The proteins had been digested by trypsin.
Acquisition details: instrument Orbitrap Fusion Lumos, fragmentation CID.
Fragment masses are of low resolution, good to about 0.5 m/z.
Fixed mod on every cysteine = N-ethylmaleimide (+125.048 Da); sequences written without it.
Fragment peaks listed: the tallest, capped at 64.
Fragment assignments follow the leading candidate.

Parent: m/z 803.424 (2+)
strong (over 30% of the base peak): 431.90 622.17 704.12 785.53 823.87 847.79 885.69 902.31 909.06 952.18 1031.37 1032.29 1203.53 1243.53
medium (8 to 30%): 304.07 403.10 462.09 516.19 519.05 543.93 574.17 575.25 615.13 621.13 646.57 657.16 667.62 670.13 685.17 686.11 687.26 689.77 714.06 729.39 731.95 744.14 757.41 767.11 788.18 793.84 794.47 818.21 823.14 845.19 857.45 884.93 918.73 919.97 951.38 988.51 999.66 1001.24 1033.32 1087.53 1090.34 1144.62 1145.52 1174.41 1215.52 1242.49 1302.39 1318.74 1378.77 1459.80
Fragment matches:
mz,ion
304.07,y2
403.10,y3
516.19,y4
615.13,y5
902.31,y8
1031.37,y9
1144.62,y10
1215.52,y11
689.77,y12++
462.09,b4
704.12,b6
1090.34,b10
1203.53,b11
744.14,b7-NH3 or y6
845.19,b8-NH3 or y7
794.47,precursor-H2O++
Peptide: NIYALEGTEVLVER [confident, 99%]
Modified residues: none
Chemical formula: C71H116N18O24
Bonds covered: 9 of 13
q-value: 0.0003
Measured neutral mass: 1604.833 Da